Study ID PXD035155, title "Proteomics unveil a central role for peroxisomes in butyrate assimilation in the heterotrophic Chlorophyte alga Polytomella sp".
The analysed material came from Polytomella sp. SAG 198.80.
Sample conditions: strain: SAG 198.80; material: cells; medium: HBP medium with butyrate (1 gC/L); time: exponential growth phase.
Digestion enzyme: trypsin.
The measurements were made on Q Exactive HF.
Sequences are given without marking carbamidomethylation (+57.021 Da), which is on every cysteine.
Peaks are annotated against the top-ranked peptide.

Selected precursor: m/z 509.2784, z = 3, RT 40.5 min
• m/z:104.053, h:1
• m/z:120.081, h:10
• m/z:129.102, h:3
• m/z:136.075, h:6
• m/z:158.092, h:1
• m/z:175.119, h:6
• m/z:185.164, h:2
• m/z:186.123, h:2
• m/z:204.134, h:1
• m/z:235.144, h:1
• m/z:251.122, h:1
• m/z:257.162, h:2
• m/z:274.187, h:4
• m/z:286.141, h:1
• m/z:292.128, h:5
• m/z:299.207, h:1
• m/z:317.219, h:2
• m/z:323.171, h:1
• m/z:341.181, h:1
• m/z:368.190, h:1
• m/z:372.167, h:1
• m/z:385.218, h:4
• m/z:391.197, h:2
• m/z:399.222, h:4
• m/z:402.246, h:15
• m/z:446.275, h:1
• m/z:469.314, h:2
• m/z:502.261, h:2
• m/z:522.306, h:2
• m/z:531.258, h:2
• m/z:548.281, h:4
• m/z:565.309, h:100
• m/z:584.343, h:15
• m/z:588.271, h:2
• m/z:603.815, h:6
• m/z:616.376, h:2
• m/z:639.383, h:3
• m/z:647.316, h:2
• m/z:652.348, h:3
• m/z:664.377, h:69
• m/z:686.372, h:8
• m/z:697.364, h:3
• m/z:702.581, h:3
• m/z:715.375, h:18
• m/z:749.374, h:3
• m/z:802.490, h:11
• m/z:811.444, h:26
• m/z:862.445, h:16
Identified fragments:
y1 +R: 175.119
y2 +V: 274.187
y3 +Q: 402.246
y4 +Y: 565.309
y5 +V: 664.377
y6 +F: 811.444
b2 +GK: 186.123
b3 +L: 299.207
b5 +GL: 469.314
b6 +D: 584.343
b7 +M: 715.375
b8 +F: 862.445
y1-NH3: 158.092
y2-NH3: 257.162
y3-NH3: 385.218
y4-NH3: 548.281
b7-H2O: 697.364
internal GLD: 286.141
internal YQ: 292.128
internal VYQ: 391.197
internal LGLD: 399.222
immonium M: 104.053
immonium F: 120.081
immonium Y: 136.075
Proposed sequence: GKLGLDMFVYQVR, probability 99%
Formula: C70H112N18O18S
Mass error: +0.7 ppm
Matched intensity: 83%
Bond coverage: 10 of 12
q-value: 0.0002
Source protein: Probable acetate kinase (PPAR00522_LOCUS19293, A0A7S0VF08)
Protein positions: 307-319
Neutral mass: 1524.813 Da